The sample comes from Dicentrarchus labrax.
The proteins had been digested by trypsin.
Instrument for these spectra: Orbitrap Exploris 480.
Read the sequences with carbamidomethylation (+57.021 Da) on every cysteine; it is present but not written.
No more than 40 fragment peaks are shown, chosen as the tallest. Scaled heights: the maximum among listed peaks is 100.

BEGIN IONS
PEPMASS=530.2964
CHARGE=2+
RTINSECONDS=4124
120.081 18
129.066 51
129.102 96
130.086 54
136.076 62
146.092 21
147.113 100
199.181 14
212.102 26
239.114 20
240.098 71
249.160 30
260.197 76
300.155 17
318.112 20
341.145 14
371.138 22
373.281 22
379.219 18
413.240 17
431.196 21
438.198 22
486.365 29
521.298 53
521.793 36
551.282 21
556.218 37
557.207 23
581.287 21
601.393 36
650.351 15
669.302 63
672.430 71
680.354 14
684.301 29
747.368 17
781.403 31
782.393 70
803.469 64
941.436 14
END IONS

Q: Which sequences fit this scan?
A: QQMADLILK
Confidence in the match: 99%

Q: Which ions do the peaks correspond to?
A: 147.113 = y(1), 260.197 = y(2), 373.281 = y(3), 486.365 = y(4), 601.393 = y(5), 672.430 = y(6), 803.469 = y(7), 129.102 = y(1)-H2O, 130.086 = y(1)-NH3, 239.114 = b(2)-H2O, 240.098 = b(2)-NH3, 371.138 = b(3)-NH3, 556.218 = b(5)-H2O, 557.207 = b(5)-NH3, 669.302 = b(6)-H2O, 782.393 = b(7)-H2O, 300.155 = internal-ADL, 318.112 = internal-MAD, 413.240 = internal-ADLI, 431.196 = internal-MADL

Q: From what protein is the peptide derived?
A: Serotransferrin (A0A8C4EL87), residues 309 to 317; number of other genes with the same peptide: 5.